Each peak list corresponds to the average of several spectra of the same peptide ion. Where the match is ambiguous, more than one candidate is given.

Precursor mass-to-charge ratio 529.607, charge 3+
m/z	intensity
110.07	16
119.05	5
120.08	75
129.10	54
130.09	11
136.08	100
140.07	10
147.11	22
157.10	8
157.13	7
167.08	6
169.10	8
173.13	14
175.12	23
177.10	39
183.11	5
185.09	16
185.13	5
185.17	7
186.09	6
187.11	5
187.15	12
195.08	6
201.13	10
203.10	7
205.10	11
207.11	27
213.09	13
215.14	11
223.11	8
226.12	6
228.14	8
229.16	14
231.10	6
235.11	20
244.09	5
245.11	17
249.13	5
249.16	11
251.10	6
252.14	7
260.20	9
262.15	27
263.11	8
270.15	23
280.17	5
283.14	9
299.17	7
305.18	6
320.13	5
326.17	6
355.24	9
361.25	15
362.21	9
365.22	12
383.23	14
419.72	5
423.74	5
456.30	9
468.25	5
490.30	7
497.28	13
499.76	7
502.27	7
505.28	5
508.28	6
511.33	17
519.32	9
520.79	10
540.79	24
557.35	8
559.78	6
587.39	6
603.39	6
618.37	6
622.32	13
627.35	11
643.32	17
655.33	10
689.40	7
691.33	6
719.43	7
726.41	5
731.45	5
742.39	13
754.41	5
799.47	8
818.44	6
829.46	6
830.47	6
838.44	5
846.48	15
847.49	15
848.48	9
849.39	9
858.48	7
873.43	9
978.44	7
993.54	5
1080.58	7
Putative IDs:
- ETLYSFDQLKTNK	0.99
Modified residues: none | Formula: C71H111N17O24 | Calculated monoisotopic mass: 1585.7988 Da | Share of listed intensity explained: 36% | Protein: Cytosol aminopeptidase (pepA, P68767) | Organism: Escherichia coli | Residues the ladder does not order: E1-T2, T11-N12
Assignments: 120.08 -> imm F; 129.10 -> y1-H2O; 130.09 -> y1-NH3; 136.08 -> imm Y; 147.11 -> y1; 203.10 -> a2; 213.09 -> b2-H2O; 231.10 -> b2; 326.17 -> b3-H2O; 362.21 -> y3; 423.74 -> y7++; 490.30 -> y4; 497.28 -> y8++; 540.79 -> y9++; 603.39 -> y5; 622.32 -> y10++; 731.45 -> y6; 846.48 -> y7; 847.49 -> y7 isotope; 848.48 -> y7 2nd isotope; 993.54 -> y8; 1080.58 -> y9

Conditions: The sample was prepared from Escherichia coli. Fragmentation mode: HCD.